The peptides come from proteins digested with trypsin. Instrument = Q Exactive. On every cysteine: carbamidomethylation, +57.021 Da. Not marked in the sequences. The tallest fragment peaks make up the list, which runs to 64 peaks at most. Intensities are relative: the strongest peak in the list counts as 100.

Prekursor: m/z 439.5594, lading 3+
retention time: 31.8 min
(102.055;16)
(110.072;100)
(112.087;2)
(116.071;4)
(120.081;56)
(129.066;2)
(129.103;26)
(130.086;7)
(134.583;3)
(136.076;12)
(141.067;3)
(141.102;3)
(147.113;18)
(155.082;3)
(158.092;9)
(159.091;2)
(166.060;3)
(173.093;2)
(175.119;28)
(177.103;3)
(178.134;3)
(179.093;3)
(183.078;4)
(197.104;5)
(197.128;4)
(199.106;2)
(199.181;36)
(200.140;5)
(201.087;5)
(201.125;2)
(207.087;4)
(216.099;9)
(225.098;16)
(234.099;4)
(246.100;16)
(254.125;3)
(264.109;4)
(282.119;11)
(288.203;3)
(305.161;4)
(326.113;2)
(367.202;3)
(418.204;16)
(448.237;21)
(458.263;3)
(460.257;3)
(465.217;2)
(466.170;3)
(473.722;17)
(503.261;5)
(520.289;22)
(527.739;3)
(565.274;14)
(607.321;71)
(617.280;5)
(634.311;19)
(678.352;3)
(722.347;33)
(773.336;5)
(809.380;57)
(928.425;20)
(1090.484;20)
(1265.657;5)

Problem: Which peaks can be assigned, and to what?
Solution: {"175.12": "y1", "520.29": "y4", "607.32": "y5", "722.35": "y6", "809.38": "y7", "473.72": "y8^2", "1090.48": "y10", "158.09": "y1-17", "305.16": "y2-17", "503.26": "y4-17", "928.43": "y8-18", "199.18": "a2", "197.10": "internal-SH-28", "207.09": "internal-SH-18", "225.10": "internal-SH", "264.11": "internal-GSH-18", "282.12": "internal-GSH", "110.07": "Imm-H", "112.09": "Imm-R-17", "120.08": "Imm-F"}

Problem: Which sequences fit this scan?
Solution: IIGSHSDSPTFR (99%)

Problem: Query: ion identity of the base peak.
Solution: You are looking at Imm-H at m/z 110.072, which corresponds to the immonium ion of histidine.

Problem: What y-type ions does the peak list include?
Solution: y1, y4, y5, y6, y7, y8 and y10.

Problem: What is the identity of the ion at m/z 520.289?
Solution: m/z 520.289 is identified as y4, representing the last 4 residues (PTFR), charge 1+.